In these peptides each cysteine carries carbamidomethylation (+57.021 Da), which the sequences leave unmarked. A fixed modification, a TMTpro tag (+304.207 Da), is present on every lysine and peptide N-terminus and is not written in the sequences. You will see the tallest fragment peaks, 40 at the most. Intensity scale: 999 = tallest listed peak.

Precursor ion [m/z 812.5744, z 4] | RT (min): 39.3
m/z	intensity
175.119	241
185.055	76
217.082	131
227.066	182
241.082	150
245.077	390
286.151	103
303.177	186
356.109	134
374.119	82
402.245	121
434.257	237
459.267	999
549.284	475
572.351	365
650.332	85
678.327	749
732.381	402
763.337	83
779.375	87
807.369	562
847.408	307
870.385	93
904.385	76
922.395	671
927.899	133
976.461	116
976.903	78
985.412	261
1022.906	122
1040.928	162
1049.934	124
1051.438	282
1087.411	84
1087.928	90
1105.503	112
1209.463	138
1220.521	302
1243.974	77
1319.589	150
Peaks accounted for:
- 175.119: y1 +R
- 303.177: y2 +Q
- 402.245: y3 +V
- 459.267: y4 +G
- 572.351: y5 +L
- 732.381: y6 +C
- 847.408: y7 +D
- 1105.503: y9 +EE
- 1220.521: y10 +D
- 1319.589: y11 +V
- 434.257: b1 +E
- 549.284: b2 +D
- 678.327: b3 +E
- 807.369: b4 +E
- 922.395: b5 +D
- 1051.438: b6 +E
- 286.151: y2-NH3
- 763.337: y13-H3PO4++
- 870.385: y15-H3PO4++
- 927.899: y16-H3PO4++
- 985.412: y17-H3PO4++
- 1049.934: y18-H3PO4++
- 904.385: b5-H2O
- 1022.906: b15-H3PO4++
- 1209.463: b18-H3PO4++
- 650.332: a3
- 779.375: a4
- 217.082: internal DE-CO
- 227.066: internal DE-H2O
- 245.077: internal DE
- 356.109: internal DEE-H2O
- 374.119: internal DEE
Candidates, best first:
1) EDEEDEEDDDVS[+79.9663]HVDEEDCLGVQR - 0.99
Modified residues: phosphorylation on S12 | Monoisotopic mass: 3246.2628 Da | Species: Homo sapiens | Neutral mass: 3246.268 Da

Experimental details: Origin (species): Homo sapiens. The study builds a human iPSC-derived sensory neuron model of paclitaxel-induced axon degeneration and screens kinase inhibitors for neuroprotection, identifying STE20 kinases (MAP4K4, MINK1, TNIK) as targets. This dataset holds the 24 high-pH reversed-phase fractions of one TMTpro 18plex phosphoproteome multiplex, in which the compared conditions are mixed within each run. Experimental condition: run type: fraction series; extract: Fe-NTA phosphopeptide enrichment; fraction: 13. Enzymatic digestion was performed using trypsin. Peptides were fragmented with HCD and the spectra were recorded on Orbitrap Ascend.